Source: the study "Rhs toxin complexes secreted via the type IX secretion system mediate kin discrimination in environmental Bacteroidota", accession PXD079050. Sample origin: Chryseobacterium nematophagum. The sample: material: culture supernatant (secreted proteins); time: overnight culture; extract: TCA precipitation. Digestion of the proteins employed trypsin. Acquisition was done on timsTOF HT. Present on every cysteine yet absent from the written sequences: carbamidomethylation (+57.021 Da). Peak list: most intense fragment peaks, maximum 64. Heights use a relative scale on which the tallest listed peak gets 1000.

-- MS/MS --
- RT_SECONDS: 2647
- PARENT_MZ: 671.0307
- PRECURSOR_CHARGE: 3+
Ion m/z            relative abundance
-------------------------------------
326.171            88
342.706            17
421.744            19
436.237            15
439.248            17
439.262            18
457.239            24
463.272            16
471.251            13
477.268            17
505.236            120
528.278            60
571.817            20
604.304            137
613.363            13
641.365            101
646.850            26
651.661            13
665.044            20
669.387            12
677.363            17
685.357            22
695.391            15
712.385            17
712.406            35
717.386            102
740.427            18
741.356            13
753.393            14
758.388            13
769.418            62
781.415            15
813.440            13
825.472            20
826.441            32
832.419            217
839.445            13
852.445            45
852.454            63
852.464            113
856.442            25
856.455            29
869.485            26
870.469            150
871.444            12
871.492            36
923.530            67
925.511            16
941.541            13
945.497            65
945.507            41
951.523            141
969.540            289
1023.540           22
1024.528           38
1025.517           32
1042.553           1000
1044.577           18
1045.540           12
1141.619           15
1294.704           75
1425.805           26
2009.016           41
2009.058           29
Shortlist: {"GKGDVAIAGTVPLDIVNESR": 0.99}
Molecular formula: C86H147N25O30; Calculated mass: 2010.0746 Da; Precursor mass error: -2.1 ppm; Intensity explained: 75%
Assigned peaks: 1042.553 = y9 | 969.540 = b11 | 832.419 = y7 | 870.469 = b10 | 951.523 = b11-H2O | 604.304 = y5 | 505.236 = y4 | 717.386 = y6 | 641.365 = b7 | 326.171 = internal-PLD | 1294.704 = b14 | 945.497 = y8 | 852.454 = b10-H2O | 769.418 = b9 | 528.278 = b6 | 1024.528 = y9-H2O | 712.406 = b8 | 1025.517 = y9-NH3 | 457.239 = b5 | 677.363 = y13-NH3^2 | 695.391 = b15-H2O^2 | 1141.619 = y10 | 613.363 = a7 | 941.541 = a11